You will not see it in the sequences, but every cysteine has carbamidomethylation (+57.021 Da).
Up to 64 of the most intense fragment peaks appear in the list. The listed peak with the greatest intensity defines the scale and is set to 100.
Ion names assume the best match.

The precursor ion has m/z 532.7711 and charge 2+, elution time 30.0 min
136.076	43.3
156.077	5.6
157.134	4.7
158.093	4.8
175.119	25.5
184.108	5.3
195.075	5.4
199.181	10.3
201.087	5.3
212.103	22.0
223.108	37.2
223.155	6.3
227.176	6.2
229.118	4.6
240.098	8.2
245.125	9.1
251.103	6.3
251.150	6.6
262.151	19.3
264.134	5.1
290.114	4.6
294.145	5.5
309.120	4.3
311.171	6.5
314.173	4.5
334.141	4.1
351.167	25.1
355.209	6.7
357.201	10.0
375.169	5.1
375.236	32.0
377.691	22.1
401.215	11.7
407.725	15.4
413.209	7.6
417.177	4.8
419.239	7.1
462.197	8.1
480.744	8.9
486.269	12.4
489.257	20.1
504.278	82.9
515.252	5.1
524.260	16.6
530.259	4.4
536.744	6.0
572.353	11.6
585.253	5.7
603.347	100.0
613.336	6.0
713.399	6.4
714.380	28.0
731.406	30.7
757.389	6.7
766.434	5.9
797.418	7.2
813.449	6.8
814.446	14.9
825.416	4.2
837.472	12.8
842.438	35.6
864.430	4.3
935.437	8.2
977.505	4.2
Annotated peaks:
136.076: imm Y
158.093: y1-NH3
175.119: y1
184.108: int. T[-18.0106]Q-CO
212.103: int. T[-18.0106]Q
223.108: a2
229.118: int. VE
245.125: y2-NH3
251.103: b2
262.151: y2
311.171: int. T[-18.0106]QV
334.141: b3
357.201: y6-H2O^2
375.169: int. YT[-18.0106]Q
375.236: y3
407.725: y7^2
462.197: b4
480.744: y8-NH3^2
486.269: y4-H2O
489.257: y8^2
504.278: y4
524.260: prec-NH3^2
603.347: y5
713.399: y6-H2O
714.380: y6-NH3
731.406: y6
797.418: y7-NH3
814.446: y7
977.505: y8
Hits: {"SYT[-18.0106]QVEISR": "90%"}
Modified residues: dehydration on T3 | Formula: C46H73N13O16 | Monoisotopic mass: 1063.5298 Da | Precursor mass error: -2.0 ppm | Share of listed intensity explained: 67% | Cleavages seen: 8 of 8 | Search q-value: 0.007 | Precursor neutral mass: 1063.528 Da | Order taken from the database: none

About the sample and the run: The sample material stems from Moorella thermoacetica ATCC 39073. Sample details: strain: ATCC 39073. For digestion, trypsin was used. Acquisition details: instrument Orbitrap Fusion Lumos, fragmentation HCD.